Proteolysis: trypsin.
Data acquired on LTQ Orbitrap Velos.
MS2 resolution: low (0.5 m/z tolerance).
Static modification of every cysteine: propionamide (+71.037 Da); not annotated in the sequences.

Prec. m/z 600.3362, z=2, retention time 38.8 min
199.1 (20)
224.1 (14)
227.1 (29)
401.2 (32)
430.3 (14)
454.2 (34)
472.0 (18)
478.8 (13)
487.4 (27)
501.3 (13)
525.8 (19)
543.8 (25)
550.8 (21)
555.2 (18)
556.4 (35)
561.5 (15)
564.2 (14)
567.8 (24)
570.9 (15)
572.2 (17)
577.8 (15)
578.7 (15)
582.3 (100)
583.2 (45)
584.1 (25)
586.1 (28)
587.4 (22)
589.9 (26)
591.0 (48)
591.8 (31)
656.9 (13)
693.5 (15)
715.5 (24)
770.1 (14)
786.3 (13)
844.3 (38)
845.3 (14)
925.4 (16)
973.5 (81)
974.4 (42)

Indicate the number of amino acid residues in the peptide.
A total of 10 residues.

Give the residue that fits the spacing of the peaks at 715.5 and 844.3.
The difference is 128.8, which corresponds to glutamate (E), residue mass 129.0.

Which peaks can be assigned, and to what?
- y3, 401.2
- y6, 715.5
- y7, 844.3
- y8, 973.5
- y8^2, 487.4
- y9^2, 543.8
- b2, 227.1
- y4-H2O, 454.2
- a2, 199.1
- parent-H2O^2, 591.0
- y7 isotope, 845.3
- y8 isotope, 974.4

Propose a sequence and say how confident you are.
LLEEENALLR (confidence 99%)

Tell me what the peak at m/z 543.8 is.
The peak at m/z 543.8 is the ion y9^2, which here means the last 9 residues (LEEENALLR), charge 2+.

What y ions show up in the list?
y3, y6, y7, y8 and y9.